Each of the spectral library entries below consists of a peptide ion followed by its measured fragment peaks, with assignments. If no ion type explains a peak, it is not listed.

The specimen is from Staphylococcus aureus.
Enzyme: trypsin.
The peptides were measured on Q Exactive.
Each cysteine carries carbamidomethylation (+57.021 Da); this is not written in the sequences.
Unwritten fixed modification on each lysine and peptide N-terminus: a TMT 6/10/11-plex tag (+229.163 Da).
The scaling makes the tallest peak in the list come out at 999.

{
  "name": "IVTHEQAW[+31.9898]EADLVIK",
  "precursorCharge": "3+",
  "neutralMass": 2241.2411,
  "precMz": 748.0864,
  "MZ": [101.071, 102.055, 110.071, 200.103, 229.118, 230.170, 239.113, 240.097, 258.108, 267.108, 290.113, 300.155, 315.259, 343.254, 348.118, 376.275, 401.144, 419.154, 442.322, 489.359, 525.359, 534.182, 543.369, 588.427, 613.821, 652.433, 662.418, 678.343, 680.428, 701.511, 771.374, 781.475, 809.470, 816.537, 887.575, 909.534, 919.517, 937.529, 1008.566, 1016.617, 1338.662],
  "intensity": [94, 76, 532, 38, 42, 407, 33, 73, 44, 33, 46, 36, 89, 197, 55, 861, 42, 57, 272, 999, 108, 40, 509, 495, 129, 260, 99, 74, 490, 283, 93, 127, 587, 192, 136, 93, 35, 519, 255, 47, 28],
  "label": ["Imm-Q", "Imm-E", "Imm-H", "QA internal", "DL internal", "intact tag", "TH internal", "EQ-H2O internal", "EQ internal", "HE internal", "AW[+31.9898] internal", "ADL internal", "a1", "b1", "W[+31.9898]E internal", "y1", "AW[+31.9898]E-H2O internal", "AW[+31.9898]E internal", "b2", "y2", "b3-H2O", "W[+31.9898]EAD internal", "b3", "y3", "b8²⁺", "a4", "b4-H2O", "b9²⁺", "b4", "y4", "b11²⁺", "a5", "b5", "y5", "y6", "a6", "b6-H2O", "b6", "b7", "y7", "b9-NH3"]
}
Match confidence: 0.90